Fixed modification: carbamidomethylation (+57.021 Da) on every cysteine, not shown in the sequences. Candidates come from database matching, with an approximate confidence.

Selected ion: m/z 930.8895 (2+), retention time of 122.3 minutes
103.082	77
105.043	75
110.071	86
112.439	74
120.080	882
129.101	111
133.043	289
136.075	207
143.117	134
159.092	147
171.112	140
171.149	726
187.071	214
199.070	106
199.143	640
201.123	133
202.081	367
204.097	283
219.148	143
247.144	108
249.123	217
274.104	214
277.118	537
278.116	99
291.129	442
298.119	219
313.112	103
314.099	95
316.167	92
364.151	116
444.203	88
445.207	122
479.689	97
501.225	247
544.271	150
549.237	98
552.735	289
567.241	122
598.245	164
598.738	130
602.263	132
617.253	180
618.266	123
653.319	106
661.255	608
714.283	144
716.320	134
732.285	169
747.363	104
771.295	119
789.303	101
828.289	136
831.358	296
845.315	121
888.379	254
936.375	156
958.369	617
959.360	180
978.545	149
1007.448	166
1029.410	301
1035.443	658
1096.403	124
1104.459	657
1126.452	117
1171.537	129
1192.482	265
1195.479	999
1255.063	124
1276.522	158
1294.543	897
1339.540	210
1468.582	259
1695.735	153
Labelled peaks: imm F 120.08; imm C(cam) 133.04; y2-NH3 187.07; y2 204.10; y3-NH3 274.10; y3 291.13; internal PAF 316.17; internal FES 364.15; internal PAFE 445.21; b5 544.27; y5-H2O 549.24; y5 567.24; internal PAFEGD 617.25; b7 716.32; b8 831.36; b9 888.38; a10 1007.45; b10 1035.44; b11 1195.48; b12-H2O 1276.52; b12 1294.54
Top hit: VPAFEGDDGFCVFESNA
Confidence: high
Theoretical neutral mass: 1859.7672 Da; Matched intensity: 38%; Bonds covered: 9 of 16; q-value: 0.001; Protein: Elongation factor 1-gamma (EEF1G, P26641); Taxon: Homo sapiens; Neutral mass: 1859.764 Da

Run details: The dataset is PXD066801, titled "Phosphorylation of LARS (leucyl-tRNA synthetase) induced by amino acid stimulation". Sample source (organism): Homo sapiens. Recorded for this sample: strain: HEK293T; material: cells; genotype: overexpression of FLAG-tagged LARS; extract: anti-FLAG affinity purification, in-gel digest of LARS band. Proteins were proteolysed with trypsin. The instrument was Orbitrap Eclipse.